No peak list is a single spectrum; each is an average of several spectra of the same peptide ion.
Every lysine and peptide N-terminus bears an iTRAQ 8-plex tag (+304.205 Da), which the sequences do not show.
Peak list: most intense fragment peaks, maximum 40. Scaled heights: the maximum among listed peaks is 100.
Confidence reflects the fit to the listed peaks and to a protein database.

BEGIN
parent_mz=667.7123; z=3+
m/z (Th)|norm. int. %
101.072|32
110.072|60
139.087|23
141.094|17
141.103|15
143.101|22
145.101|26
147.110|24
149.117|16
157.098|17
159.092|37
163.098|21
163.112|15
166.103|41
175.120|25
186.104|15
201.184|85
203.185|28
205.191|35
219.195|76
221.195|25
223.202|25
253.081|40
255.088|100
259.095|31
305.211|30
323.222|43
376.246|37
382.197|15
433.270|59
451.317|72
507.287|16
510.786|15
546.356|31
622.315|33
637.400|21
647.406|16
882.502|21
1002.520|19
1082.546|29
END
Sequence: QITGSQTVSGTWK 0.99
Calculated monoisotopic mass: 2000.1152 Da
Intensity explained: 24%
Bond coverage: 6 of 12
Organism: Escherichia coli
Order not fixed by the main ion series: G4-V8, S9-T11
Explained peaks: 451.317 -> y1+; 433.270 -> b1+; 159.092 -> imm. W; 101.072 -> imm. Q; 546.356 -> b2+; 305.211 -> whole tag; 637.400 -> y2+; 882.502 -> y5+; 647.406 -> b3+

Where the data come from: The biological source of the sample is Escherichia coli. For these spectra the fragmentation method was HCD.